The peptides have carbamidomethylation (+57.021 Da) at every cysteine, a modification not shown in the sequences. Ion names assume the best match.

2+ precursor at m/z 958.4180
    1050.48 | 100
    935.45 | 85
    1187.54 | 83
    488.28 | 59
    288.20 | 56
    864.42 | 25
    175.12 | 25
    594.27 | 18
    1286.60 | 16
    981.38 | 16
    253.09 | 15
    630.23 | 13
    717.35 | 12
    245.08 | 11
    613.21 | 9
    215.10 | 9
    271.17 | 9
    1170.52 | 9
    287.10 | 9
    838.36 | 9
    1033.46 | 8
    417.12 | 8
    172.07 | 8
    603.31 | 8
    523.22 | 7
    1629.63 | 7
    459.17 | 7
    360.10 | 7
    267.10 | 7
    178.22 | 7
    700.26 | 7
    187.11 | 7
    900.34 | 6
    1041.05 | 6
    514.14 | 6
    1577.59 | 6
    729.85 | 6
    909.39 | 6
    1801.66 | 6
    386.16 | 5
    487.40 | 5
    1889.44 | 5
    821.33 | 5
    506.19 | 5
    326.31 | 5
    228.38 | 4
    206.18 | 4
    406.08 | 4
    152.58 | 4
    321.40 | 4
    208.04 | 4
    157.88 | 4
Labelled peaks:
- 175.12: y1 +R
- 288.20: y2 +L
- 488.28: y4 +AE
- 603.31: y5 +D
- 717.35: y6 +N
- 864.42: y7 +F
- 935.45: y8 +A
- 1050.48: y9 +D
- 1187.54: y10 +H
- 594.27: y10++
- 1286.60: y11 +V
- 215.10: b2 +VD
- 459.17: b4 +ED
- 630.23: b6 +GN
- 981.38: b9 +VHD
- 271.17: y2-NH3
- 1033.46: y9-NH3
- 1170.52: y10-NH3
- 613.21: b6-NH3
- 187.11: a2
- 172.07: int(GN)
- 245.08: int(DE)
- 253.09: int(HD)
- 287.10: int(DGN)
- 360.10: int(DED)
- 386.16: int(DGNV)
- 417.12: int(DEDG)
Proposed peptide: VDEDGNVHDAFNDAELR - very strong, 99%
Mass error: -6.8 ppm; Backbone bonds with an ion: 12 of 16; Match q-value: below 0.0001; Protein match: Lysine--tRNA ligase (lysS, A5FIL3); Protein positions: 144-160; Protein's organism: Flavobacterium johnsoniae; Measured neutral mass: 1914.821 Da; Stretches of unproven order: V1-D2, E3-D4, G5-N6, A14-E15

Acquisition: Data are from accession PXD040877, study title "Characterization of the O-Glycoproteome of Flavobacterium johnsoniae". The sample was obtained from Flavobacterium johnsoniae UW101. Experimental condition: strain: UW101; material: soluble fraction; extract: SDS-PAGE gel bands, trypsin digest. The sample was digested using trypsin. For these measurements the instrument was Orbitrap Fusion Lumos.